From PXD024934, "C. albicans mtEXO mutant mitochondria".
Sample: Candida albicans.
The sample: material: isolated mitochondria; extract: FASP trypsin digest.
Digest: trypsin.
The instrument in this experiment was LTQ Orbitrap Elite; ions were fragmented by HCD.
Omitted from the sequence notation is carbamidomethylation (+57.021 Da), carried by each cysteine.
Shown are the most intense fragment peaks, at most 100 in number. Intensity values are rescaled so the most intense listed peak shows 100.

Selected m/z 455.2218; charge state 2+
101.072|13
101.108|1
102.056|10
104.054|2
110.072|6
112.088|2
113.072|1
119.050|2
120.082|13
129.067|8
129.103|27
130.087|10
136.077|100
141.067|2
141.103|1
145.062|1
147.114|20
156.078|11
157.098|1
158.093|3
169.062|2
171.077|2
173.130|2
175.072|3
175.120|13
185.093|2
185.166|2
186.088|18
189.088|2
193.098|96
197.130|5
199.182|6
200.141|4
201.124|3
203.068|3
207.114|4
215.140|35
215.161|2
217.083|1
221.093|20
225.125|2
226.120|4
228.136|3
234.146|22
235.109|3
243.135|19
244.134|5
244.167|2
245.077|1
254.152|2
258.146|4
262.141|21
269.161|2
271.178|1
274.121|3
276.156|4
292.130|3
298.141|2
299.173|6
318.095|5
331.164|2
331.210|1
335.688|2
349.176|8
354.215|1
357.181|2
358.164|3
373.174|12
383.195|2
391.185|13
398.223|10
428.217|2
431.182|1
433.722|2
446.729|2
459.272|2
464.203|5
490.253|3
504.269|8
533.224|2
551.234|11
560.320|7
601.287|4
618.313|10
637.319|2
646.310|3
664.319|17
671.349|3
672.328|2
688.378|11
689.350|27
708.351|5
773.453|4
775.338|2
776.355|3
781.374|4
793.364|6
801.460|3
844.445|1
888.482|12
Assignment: GYANLEDK, near certain, 99%
Modified residues: none | Formula: C39H60N10O15 | Theoretical neutral mass: 908.4240 Da | From protein: Asr2p (ASR2, A0A1D8PTU7) | Residues: 236-243 | Measured neutral mass: 908.429 Da | Residues whose order the peaks leave open: G1-Y2
Annotation: K immonium 101.108, E immonium 102.056, y1-H2O 129.103, y1-NH3 130.087, Y immonium 136.077, y1 147.114, internal AN-CO 158.093, internal AN 186.088, a2 193.098, internal NL-CO 200.141, internal YA-CO 207.114, internal ED-CO 217.083, b2 221.093, internal NL 228.136, internal YA 235.109, y2-H2O 244.134, internal ED 245.077, y2 262.141, b3-H2O 274.121, b3 292.130, internal ANL 299.173, internal NLE 357.181, internal LED 358.164, y3-H2O 373.174, y3 391.185, internal ANLE 428.217, y4 504.269, y5-NH3 601.287, y5 618.313, y6-NH3 672.328, y6 689.350
Likely co-fragmented peptide: LELSDDSK [z=2] - y2 234.146, b2 243.135, y3 349.176, y4 464.203, y5 551.234, y6 664.319, y7 793.364